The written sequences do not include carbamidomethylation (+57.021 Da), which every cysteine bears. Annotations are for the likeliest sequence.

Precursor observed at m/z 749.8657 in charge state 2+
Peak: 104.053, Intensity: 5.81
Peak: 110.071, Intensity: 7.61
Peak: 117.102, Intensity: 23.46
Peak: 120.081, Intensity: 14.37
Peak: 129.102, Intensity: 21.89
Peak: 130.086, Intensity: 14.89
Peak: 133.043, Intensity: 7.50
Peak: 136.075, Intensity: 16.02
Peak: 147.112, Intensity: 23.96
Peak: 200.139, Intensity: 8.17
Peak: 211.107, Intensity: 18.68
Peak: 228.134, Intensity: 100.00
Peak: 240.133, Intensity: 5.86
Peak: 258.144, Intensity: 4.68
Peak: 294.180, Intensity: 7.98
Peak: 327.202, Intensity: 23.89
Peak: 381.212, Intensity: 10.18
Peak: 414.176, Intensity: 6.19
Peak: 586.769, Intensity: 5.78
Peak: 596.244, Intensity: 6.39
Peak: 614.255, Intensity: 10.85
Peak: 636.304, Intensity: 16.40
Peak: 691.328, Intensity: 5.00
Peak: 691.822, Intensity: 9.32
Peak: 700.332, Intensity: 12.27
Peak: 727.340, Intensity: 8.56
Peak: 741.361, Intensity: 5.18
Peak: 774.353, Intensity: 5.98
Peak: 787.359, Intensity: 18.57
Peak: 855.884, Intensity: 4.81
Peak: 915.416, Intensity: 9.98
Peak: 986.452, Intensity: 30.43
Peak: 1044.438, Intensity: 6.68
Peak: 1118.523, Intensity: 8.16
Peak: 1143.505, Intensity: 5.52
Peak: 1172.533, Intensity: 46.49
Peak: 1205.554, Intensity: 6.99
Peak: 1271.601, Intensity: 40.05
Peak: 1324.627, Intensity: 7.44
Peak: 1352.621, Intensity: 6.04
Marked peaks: 120.081 imm. F | 129.102 y1-H2O | 130.086 y1-NH3 | 147.112 y1 | 200.139 a2 | 211.107 b2-NH3 | 228.134 b2 | 294.180 y2 | 327.202 b3 | 381.212 y3 | 586.769 y10^2 | 636.304 y11^2 | 691.328 y12-H2O^2 | 691.822 y12-NH3^2 | 700.332 y12^2 | 741.361 precursor-NH3^2 | 787.359 y7 | 915.416 y8 | 986.452 y9 | 1118.523 b10 | 1172.533 y10 | 1205.554 b11 | 1271.601 y11 | 1324.627 a12 | 1352.621 b12
Candidate peptides:
  VQVWAQPTGESFK with a sodium ion in place of a proton (+21.982 Da) (unlocalised), 0.90
Protein: Alpha-2-HS-glycoprotein (AHSG, A0A5F5Q0V8); Protein positions: 66-78; Taxon: Equus caballus; Measured neutral mass: 1497.717 Da

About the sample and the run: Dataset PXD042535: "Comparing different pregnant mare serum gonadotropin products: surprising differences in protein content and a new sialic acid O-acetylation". The sample was taken from Equus caballus. Digested with trypsin. Instrument for these spectra: Q Exactive.